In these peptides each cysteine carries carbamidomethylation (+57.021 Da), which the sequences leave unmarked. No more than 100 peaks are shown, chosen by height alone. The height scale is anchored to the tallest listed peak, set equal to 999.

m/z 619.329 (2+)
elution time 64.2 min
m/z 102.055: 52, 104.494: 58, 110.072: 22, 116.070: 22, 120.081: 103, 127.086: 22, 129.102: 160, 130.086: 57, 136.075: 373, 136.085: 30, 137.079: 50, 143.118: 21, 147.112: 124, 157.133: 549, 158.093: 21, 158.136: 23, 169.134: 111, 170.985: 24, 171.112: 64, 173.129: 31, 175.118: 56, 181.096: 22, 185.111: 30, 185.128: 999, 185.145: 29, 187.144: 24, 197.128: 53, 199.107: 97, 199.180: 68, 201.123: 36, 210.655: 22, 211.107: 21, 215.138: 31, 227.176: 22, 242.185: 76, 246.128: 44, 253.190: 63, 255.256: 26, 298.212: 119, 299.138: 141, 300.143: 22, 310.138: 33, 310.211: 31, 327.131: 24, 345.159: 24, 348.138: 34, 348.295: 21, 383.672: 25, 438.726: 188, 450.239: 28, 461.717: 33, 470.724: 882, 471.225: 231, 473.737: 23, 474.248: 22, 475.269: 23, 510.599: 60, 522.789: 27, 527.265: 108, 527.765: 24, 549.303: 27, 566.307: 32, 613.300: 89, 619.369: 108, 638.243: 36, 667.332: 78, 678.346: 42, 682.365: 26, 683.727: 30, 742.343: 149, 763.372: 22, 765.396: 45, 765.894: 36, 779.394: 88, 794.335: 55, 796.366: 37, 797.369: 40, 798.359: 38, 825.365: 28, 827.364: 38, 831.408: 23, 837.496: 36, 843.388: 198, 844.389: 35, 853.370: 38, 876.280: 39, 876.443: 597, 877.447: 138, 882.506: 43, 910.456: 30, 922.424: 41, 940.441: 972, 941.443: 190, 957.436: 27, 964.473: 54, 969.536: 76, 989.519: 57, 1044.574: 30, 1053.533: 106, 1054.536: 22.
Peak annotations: 102.055 (immonium E), 129.102 (y1-H2O), 130.086 (y1-NH3), 136.075 (immonium Y), 137.079 (immonium Y+i), 147.112 (y1), 157.133 (a2), 158.136 (a2+i), 171.112 (PT-CO internal), 181.096 (PT-H2O internal), 185.128 (b2), 199.107 (PT internal), 199.180 (II-CO internal), 227.176 (II internal), 298.212 (b3), 438.726 (y8-CH4SO²⁺), 450.239 (y4), 461.717 (y8-H2O²⁺), 470.724 (y8²⁺), 471.225 (y8²⁺+i), 527.265 (y9²⁺), 527.765 (y9²⁺+i), 549.303 (y5-CH4SO), 613.300 (y5), 638.243 (PTEYM[+15.9949] internal), 678.346 (y6-CH4SO), 742.343 (y6), 779.394 (y7-CH4SO), 843.388 (y7), 844.389 (y7+i), 876.443 (y8-CH4SO), 877.447 (y8-CH4SO+i), 922.424 (y8-H2O), 940.441 (y8), 941.443 (y8+i), 1053.533 (y9), 1054.536 (y9+i)
Candidates:
* AIIPTEYM[+15.9949]GVK | 99%
Calculated mass: 1236.6424 Da
Bond coverage: 7 of 10
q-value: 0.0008
Stretches of unproven order: A1-I2, M8-V10

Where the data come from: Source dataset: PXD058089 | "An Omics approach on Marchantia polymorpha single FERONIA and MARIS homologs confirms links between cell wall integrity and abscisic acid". The biological material was derived from Marchantia polymorpha. Recorded for this sample: run type: fraction series; material: thallus with rhizoids; pooled conditions: Tak-1, Tak-2, Mpfer-1, Mpmri-1; extract: strong cation exchange fractionation; fraction: SCX fraction 6. Protease for the digest: trypsin. Fragmentation by HCD; spectra measured on Q Exactive Plus.